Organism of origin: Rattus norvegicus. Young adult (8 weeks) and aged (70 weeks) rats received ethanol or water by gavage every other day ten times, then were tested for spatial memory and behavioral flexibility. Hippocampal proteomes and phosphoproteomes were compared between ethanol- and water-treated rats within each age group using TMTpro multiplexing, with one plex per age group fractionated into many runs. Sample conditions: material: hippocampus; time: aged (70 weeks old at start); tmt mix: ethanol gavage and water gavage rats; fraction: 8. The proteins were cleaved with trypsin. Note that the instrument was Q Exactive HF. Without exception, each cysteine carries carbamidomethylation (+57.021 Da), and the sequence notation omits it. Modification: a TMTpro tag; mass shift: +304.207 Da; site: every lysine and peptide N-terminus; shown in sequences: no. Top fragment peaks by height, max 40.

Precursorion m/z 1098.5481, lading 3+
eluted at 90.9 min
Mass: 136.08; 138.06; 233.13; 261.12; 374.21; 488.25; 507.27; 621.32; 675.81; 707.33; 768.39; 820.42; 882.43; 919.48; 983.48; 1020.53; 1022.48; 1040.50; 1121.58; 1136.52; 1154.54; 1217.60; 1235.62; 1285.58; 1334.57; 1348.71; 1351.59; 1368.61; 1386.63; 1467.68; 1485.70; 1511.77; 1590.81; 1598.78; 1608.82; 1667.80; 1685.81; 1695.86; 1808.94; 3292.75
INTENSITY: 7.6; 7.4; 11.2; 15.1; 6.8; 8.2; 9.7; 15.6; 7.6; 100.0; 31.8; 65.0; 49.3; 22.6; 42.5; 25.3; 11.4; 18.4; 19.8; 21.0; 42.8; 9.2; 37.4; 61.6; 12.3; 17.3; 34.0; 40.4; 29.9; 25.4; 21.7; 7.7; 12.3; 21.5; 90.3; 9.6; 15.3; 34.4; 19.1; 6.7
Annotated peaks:
y7	707.33
y8 +L	820.42
y9 +V	919.48
y10 +T	1020.53
y11 +T	1121.58
y12 +N	1235.62
y13 +L	1348.71
y14 +Y	1511.77
y15 +P	1608.82
y16 +S	1695.86
y17 +L	1808.94
b2 +SD	507.27
b3 +N	621.32
b4 +F	768.39
b5 +N	882.43
b6 +T	983.48
b7 +G	1040.50
b8 +N	1154.54
b9 +M	1285.58
b10 +T	1386.63
b11 +V	1485.70
b12 +L	1598.78
b13 +S	1685.81
y12-H2O	1217.60
y15-H2O	1590.81
b7-H2O	1022.48
b8-H2O	1136.52
b10-H2O	1368.61
b11-H2O	1467.68
b13-H2O	1667.80
int(PY-CO)	233.13
int(PY)	261.12
int(PYL)	374.21
int(PYLN)	488.25
Y immonium	136.08
Call: SDNFNTGNMTVLSPYLNTTVLPSSSSSR (high, 99%)
Modified residues: only the fixed ones
Calculated mass: 3292.6206 Da
Precursor error: +0.6 ppm
Intensity explained: 93%
Bonds covered: 20 of 27
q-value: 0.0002
Protein match: Adenomatous polyposis coli protein (Apc, P70478)
Protein positions: 809-836
Taxon: Rattus norvegicus